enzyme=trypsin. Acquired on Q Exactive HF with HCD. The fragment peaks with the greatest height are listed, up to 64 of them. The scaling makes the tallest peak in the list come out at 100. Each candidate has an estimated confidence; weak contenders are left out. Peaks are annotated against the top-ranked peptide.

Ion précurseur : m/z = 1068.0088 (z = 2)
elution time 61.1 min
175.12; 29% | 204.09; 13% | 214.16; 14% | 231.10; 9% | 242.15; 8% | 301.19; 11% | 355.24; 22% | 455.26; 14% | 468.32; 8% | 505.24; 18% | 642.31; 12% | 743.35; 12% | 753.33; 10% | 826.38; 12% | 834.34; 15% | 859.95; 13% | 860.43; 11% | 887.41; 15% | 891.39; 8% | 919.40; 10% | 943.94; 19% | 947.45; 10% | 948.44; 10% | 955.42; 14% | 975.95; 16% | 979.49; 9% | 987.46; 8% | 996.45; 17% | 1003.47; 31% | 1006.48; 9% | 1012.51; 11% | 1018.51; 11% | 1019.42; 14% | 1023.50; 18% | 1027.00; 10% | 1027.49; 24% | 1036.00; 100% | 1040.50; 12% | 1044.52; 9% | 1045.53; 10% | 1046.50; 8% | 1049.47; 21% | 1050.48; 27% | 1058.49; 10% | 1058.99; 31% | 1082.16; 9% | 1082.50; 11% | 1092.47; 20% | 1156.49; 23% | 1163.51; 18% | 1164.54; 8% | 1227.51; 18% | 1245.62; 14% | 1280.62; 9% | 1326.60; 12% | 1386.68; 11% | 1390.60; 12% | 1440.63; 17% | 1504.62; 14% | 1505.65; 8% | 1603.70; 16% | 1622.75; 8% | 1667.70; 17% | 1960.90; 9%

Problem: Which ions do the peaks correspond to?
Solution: [(175.12, "y(1)"), (355.24, "b(4)"), (468.32, "b(5)"), (505.24, "y(5)"), (642.31, "y(6)"), (743.35, "y(7)"), (834.34, "y(14)^2+"), (887.41, "y(16)-CH4SO^2+"), (919.40, "y(16)^2+"), (943.94, "y(17)-CH4SO^2+"), (955.42, "y(9)-CH4SO"), (975.95, "y(17)^2+"), (1019.42, "y(9)"), (1036.00, "p-CH4SO^2+"), (1058.99, "p-H2O^2+"), (1156.49, "y(10)"), (1227.51, "y(11)"), (1245.62, "b(11)"), (1390.60, "y(12)"), (1440.63, "y(13)-CH4SO"), (1504.62, "y(13)"), (1603.70, "y(14)-CH4SO"), (1667.70, "y(14)"), (1960.90, "b(18)")]

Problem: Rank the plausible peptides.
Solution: {"AIIGLYNYAHEM(ox)THGASDR": 0.99}

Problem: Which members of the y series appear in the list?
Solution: y1, y5, y6, y7, y9, y10, y11, y12, y13, y14, y16 and y17.

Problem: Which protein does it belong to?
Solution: Nck-associated protein 1 (NCKAP1, Q9Y2A7), residues 155 to 173.

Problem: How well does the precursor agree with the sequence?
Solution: Error +6.0 ppm vs. calculated m/z 1068.0024.

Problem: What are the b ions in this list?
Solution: b4, b5, b11 and b18.